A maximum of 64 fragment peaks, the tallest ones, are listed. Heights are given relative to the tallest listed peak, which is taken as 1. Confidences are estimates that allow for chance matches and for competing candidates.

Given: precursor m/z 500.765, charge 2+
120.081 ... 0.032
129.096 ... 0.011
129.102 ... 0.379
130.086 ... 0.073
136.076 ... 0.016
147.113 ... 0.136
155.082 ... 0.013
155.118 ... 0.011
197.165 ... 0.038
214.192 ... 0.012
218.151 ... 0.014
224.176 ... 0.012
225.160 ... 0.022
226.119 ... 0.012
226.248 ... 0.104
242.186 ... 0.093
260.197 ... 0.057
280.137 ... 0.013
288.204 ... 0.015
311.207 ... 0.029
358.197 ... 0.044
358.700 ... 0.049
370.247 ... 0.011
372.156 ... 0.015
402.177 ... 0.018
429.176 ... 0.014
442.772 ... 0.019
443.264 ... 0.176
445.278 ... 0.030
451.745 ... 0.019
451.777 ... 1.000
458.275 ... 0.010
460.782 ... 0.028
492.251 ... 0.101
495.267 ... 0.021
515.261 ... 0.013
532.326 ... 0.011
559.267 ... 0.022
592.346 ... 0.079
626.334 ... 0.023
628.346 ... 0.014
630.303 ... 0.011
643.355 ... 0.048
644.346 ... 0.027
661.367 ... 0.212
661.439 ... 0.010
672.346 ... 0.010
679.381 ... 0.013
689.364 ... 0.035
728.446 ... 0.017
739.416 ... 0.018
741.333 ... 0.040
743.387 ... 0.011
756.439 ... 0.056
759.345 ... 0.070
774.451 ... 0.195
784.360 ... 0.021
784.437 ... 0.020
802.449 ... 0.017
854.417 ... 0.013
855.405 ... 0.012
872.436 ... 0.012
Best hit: KIS[Phospho]FGQLK
Confidence: 99%
PTMs: phosphorylation on S3
Neutral mass: 999.515 Da
Stretches of unproven order: G5-Q6
Identified fragments:
120.081 ... 0.032 [imm(F)]
129.096 ... 0.011 [unknown]
129.102 ... 0.379 [y1-H2O+]
130.086 ... 0.073 [y1-NH3+]
136.076 ... 0.016 [unknown]
147.113 ... 0.136 [y1+]
155.082 ... 0.013 [unknown]
155.118 ... 0.011 [unknown]
197.165 ... 0.038 [unknown]
214.192 ... 0.012 [a2+]
218.151 ... 0.014 [unknown]
224.176 ... 0.012 [b2-H2O+]
225.160 ... 0.022 [b2-NH3+]
226.119 ... 0.012 [unknown]
226.248 ... 0.104 [unknown]
242.186 ... 0.093 [b2+]
260.197 ... 0.057 [y2+]
280.137 ... 0.013 [unknown]
288.204 ... 0.015 [unknown]
311.207 ... 0.029 [b3-H3PO4+]
358.197 ... 0.044 [unknown]
358.700 ... 0.049 [unknown]
370.247 ... 0.011 [y3-H2O+]
372.156 ... 0.015 [unknown]
402.177 ... 0.018 [unknown]
429.176 ... 0.014 [unknown]
442.772 ... 0.019 [unknown]
443.264 ... 0.176 [unknown]
445.278 ... 0.030 [y4+]
451.745 ... 0.019 [unknown]
451.777 ... 1.000 [precursor-H3PO4++]
458.275 ... 0.010 [b4-H3PO4+]
460.782 ... 0.028 [unknown]
492.251 ... 0.101 [precursor-NH3++]
495.267 ... 0.021 [unknown]
515.261 ... 0.013 [unknown]
532.326 ... 0.011 [unknown]
559.267 ... 0.022 [unknown]
592.346 ... 0.079 [y5+]
626.334 ... 0.023 [unknown]
628.346 ... 0.014 [unknown]
630.303 ... 0.011 [unknown]
643.355 ... 0.048 [b6-H3PO4+]
644.346 ... 0.027 [unknown]
661.367 ... 0.212 [y6-H3PO4+]
661.439 ... 0.010 [unknown]
672.346 ... 0.010 [unknown]
679.381 ... 0.013 [unknown]
689.364 ... 0.035 [unknown]
728.446 ... 0.017 [unknown]
739.416 ... 0.018 [unknown]
741.333 ... 0.040 [b6+]
743.387 ... 0.011 [unknown]
756.439 ... 0.056 [b7-H3PO4+]
759.345 ... 0.070 [y6+]
774.451 ... 0.195 [y7-H3PO4+]
784.360 ... 0.021 [unknown]
784.437 ... 0.020 [unknown]
802.449 ... 0.017 [unknown]
854.417 ... 0.013 [b7+]
855.405 ... 0.012 [y7-NH3+]
872.436 ... 0.012 [y7+]

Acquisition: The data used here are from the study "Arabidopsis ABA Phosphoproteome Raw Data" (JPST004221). Source species: Arabidopsis thaliana. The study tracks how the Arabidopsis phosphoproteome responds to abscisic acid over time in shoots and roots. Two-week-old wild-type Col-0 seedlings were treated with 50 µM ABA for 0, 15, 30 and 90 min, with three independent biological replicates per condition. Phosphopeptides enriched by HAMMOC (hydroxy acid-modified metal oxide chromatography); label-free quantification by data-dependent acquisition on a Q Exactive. Conditions of this sample: strain: Col-0; genotype: wild type; material: shoot; treatment: abscisic acid (ABA); dose: 50 µM; time: 90 min; extract: phosphopeptide enrichment (HAMMOC). Proteolysis was carried out with trypsin. Spectra were acquired by HCD fragmentation; the instrument was Q Exactive.